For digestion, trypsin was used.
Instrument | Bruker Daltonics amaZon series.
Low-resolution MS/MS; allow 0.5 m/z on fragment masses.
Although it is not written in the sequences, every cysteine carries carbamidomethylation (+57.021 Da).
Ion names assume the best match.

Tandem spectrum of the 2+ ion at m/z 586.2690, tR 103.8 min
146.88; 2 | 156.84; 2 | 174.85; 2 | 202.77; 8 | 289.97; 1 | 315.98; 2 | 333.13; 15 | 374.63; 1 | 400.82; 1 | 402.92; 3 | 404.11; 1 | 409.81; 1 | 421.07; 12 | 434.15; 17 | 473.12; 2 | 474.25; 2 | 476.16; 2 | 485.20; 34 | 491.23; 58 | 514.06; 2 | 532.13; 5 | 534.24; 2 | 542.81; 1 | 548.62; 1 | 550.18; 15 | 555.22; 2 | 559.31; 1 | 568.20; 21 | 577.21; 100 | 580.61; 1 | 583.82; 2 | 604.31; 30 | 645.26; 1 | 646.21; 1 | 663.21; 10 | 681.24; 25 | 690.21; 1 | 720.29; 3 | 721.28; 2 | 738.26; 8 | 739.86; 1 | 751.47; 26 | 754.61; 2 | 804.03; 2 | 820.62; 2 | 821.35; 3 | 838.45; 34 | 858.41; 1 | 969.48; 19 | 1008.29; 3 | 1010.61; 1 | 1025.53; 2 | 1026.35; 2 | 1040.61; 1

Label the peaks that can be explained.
[(333.13, "y2+"), (434.15, "y3+"), (491.23, "y4+"), (604.31, "y5+"), (751.47, "y6+"), (838.45, "y7+"), (969.48, "y8+"), (485.20, "y8++"), (421.07, "b4+"), (568.20, "b5+"), (681.24, "b6+"), (738.26, "b7+"), (473.12, "y4-H2O+"), (550.18, "b5-H2O+"), (663.21, "b6-H2O+"), (720.29, "b7-H2O+"), (577.21, "precursor-H2O++"), (721.28, "b7-H2O+ 13C")]

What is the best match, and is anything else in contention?
SDMSFIGTWK
Assignment confidence: 99%
Could also be: none

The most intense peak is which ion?
m/z 577.21 is due to precursor-H2O++, that is, the whole peptide after loss of water.

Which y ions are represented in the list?
y2, y3, y4, y5, y6, y7 and y8.

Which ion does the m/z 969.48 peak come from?
mz=969.48; ion=y8+; description=the last 8 residues (MSFIGTWK), charge 1+

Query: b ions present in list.
b4, b5, b6 and b7.